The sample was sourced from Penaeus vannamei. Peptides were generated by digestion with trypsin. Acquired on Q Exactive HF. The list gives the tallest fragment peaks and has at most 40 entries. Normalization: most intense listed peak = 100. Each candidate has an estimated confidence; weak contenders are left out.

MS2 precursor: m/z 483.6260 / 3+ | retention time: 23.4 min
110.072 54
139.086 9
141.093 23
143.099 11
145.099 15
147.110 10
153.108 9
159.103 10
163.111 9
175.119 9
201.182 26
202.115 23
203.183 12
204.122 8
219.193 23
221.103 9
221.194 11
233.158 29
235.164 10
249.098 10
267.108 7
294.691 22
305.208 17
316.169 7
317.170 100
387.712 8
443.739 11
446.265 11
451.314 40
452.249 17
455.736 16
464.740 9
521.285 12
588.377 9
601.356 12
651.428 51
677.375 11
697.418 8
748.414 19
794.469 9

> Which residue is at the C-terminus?
That is lysine (K).

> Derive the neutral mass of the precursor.
A neutral mass of 1447.856 Da follows from (m/z − 1.00728) × 3.

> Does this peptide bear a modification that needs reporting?
Yes - an iTRAQ 8-plex tag on the N-terminus and an iTRAQ 8-plex tag on K8.

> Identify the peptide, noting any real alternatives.
(+304.21)-ESVGAIHK(+304.21) - 98%

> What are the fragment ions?
H immonium	110.072
y2++	294.691
y1	451.314
b2	521.285
y2	588.377
b4	677.375
b5	748.414

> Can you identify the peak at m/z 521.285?
The signal at m/z 521.285 is annotated b2: the first 2 residues (ES), charge 1+.

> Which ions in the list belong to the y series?
y1 and y2.

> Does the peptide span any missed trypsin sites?
Zero missed sites.